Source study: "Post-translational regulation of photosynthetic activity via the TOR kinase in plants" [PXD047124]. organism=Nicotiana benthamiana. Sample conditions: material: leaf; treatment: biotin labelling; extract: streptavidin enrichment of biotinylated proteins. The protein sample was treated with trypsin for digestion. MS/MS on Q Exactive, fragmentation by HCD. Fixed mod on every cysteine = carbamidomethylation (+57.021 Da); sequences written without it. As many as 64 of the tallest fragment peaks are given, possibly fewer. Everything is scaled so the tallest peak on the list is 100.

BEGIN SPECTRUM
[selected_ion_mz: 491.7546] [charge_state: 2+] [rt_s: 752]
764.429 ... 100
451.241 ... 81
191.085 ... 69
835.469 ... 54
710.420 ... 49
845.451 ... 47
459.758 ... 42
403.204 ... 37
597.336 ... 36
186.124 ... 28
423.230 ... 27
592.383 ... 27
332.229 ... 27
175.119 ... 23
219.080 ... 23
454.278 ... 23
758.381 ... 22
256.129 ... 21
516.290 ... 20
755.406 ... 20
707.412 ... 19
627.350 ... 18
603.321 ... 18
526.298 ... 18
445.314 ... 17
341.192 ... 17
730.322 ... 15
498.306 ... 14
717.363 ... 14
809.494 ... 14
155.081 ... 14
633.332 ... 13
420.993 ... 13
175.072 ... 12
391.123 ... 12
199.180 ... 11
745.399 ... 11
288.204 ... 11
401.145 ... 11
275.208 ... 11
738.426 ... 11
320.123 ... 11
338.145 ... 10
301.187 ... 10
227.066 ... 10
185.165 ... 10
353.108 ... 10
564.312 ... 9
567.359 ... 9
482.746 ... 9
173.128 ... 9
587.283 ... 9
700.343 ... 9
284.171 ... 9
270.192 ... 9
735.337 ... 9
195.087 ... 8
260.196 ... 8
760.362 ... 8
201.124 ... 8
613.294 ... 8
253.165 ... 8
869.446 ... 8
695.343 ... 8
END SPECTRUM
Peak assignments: y2 +KK (275.208); y3 +G (332.229); y4 +L (445.314); y5 +F (592.383); y6 +D (707.412); y7 +G (764.429); y8 +A (835.469); b2 +M(ox)A (219.080); b2-64 (155.081); b6-64 (587.283); a2 (191.085); precursor-64^2 (459.758); precursor-18^2 (482.746); int. GDF (320.123)
Match: M(ox)AGDFLGKK
Certainty: very high
Competing matches: none close
Mods: oxidation on M1
Molecular formula: C43H71N11O13S
Monoisotopic mass: 981.4954 Da
Source protein: Skin secretory protein xP2 (LOC104231816, A0A1U7X8B6)
Measured neutral mass: 981.495 Da
Order not fixed by the main ion series: none
Probably co-isolated: IRVEEQNSLNNR [z=3] - y1 (175.119); b2 (270.192); y3 (403.204); b4 (498.306); y4 (516.290); y5 (603.321); b5 (627.350); y6 (717.363); b6 (755.406); b7 (869.446)